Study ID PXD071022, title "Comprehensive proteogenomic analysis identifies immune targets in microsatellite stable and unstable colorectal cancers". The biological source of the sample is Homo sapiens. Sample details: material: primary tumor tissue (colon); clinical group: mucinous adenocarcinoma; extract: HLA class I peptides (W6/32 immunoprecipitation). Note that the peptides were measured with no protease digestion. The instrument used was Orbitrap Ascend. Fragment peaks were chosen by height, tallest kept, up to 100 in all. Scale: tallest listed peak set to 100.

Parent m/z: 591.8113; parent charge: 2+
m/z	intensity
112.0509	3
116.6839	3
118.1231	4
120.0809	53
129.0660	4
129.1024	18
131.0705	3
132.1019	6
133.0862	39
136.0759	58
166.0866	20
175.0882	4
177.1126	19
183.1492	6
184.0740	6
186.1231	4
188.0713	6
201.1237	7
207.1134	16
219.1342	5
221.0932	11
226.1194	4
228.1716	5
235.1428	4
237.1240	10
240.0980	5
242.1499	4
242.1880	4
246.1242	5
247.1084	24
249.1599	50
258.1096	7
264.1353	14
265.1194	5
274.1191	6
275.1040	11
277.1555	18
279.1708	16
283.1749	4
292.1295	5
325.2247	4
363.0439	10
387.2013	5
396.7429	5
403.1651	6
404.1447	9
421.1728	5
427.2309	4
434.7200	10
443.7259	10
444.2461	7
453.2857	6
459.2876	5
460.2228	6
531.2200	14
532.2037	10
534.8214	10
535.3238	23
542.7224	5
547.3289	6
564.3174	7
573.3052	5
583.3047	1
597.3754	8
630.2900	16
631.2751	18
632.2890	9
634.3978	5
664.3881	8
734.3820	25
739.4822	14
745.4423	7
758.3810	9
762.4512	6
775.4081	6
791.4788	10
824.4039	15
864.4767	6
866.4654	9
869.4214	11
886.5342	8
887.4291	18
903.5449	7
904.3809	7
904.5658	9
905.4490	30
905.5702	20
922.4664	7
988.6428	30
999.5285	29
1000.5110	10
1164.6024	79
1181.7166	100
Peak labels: Imm-F = 120.0809 | Imm-Y = 136.0759 | y1 = 166.0866 | a2 = 264.1353 | b2-H2O = 274.1191 | b2-NH3 = 275.1040 | y2 = 279.1708 | b2 = 292.1295 | b3-H2O = 403.1651 | b3-NH3 = 404.1447 | b3 = 421.1728 | b7-H2O 2+ = 443.7259 | b4-H2O = 531.2200 | b4-NH3 = 532.2037 | y4 = 535.3238 | precursor-NH3 2+ = 583.3047 | b5-H2O = 630.2900 | b5-NH3 = 631.2751 | y5 = 634.3978 | b6-H2O = 758.3810 | y6 = 762.4512 | b7-NH3 = 887.4291 | b8-H2O = 999.5285 | b8-NH3 = 1000.5110
Sequence: QYEQVKQLF, probability 99%
Modified residues: none
Matched intensity: 31%
Bonds covered: 6 of 8
Measured neutral mass: 1181.608 Da
Stretches of unproven order: Q1-Y2, K6-Q7